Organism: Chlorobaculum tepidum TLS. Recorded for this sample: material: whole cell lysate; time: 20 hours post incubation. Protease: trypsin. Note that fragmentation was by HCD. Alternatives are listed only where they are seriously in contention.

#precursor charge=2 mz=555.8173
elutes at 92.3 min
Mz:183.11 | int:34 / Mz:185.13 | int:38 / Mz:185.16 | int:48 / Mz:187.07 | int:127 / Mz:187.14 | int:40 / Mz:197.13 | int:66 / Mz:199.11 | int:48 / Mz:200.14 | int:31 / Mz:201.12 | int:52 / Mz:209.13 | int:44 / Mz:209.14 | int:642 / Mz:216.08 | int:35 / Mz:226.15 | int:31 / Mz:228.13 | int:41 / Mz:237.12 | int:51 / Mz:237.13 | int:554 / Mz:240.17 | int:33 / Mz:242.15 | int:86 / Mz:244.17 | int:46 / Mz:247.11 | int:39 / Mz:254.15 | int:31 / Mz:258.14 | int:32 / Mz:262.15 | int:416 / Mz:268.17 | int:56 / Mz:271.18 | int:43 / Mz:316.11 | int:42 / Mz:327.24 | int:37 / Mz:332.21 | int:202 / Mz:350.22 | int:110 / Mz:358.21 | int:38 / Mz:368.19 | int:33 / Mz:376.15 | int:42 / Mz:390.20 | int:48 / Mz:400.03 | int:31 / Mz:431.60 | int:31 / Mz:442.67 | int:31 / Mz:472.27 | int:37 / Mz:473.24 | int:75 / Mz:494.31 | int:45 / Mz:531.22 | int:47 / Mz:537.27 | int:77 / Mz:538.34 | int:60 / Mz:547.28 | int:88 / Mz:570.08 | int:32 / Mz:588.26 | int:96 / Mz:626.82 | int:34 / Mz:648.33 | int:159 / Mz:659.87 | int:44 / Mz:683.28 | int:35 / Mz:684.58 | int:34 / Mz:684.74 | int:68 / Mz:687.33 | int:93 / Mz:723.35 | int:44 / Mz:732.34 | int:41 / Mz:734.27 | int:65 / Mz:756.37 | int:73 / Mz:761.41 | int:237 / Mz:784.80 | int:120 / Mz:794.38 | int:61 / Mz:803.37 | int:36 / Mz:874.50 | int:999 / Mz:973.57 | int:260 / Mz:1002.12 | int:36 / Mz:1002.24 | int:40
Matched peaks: y2 (262.15), y5 (547.28), y6 (648.33), y7 (761.41), y8 (874.50), y9 (973.57), b2 (237.13), b3 (350.22), y4-NH3 (473.24), b3-H2O (332.21), a2 (209.14)
What it could be:
1) HVLLTGIDSR (0.99)
Molecular formula: C48H83N15O15; Precursor mass error: +0.7 ppm; Intensity explained: 59%; Bonds covered: 6 of 9; Order taken from the database: G6-D8, S9-R10